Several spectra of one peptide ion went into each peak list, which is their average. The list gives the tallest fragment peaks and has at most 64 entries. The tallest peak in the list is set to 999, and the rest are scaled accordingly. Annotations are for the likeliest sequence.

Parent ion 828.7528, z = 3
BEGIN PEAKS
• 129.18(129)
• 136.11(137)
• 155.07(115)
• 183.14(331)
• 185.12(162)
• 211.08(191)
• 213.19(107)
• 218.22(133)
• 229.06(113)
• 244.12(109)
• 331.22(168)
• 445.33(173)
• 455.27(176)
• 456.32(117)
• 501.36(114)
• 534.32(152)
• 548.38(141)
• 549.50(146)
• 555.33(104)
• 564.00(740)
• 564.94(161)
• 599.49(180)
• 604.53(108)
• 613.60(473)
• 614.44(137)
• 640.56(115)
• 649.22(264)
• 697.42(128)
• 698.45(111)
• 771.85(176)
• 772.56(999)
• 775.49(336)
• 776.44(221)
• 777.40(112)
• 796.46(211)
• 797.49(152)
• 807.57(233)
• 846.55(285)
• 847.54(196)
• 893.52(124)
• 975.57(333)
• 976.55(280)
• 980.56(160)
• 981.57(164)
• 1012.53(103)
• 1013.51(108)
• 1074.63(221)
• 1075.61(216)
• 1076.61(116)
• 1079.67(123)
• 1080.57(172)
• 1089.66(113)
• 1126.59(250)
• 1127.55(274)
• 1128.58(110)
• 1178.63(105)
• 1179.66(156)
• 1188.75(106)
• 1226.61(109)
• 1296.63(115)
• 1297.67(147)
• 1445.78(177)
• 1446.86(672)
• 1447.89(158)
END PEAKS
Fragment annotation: 218.22: y2, 331.22: y3, 445.33: y4, 775.49: y7, 846.55: y8, 975.57: y9, 1074.63: y10, 211.08: b2, 534.32: b5, 697.42: b6, 796.46: b7, 1012.53: b9, 1127.55: b10, 1226.61: b11, 613.60: b11^2, 1297.67: b12, 649.22: b12^2, 129.18: y1-18, 640.56: b12-18^2, 183.14: a2, 136.11: imm(Y), 847.54: y8 iso1, 1128.58: b10 iso1
Possible sequences:
#1 PLDHAYVSEN[+0.9840]VALVEAGC[+57.0215]INLAK | probable
#2 PLDHAYVSENVALVEAGC[+57.0215]IN[+0.9840]LAK | unlikely
Monoisotopic mass: 2483.2366 Da

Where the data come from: The sample was prepared from Zea mays. MS/MS fragmentation: HCD. Fragment tolerance: 0.5 m/z.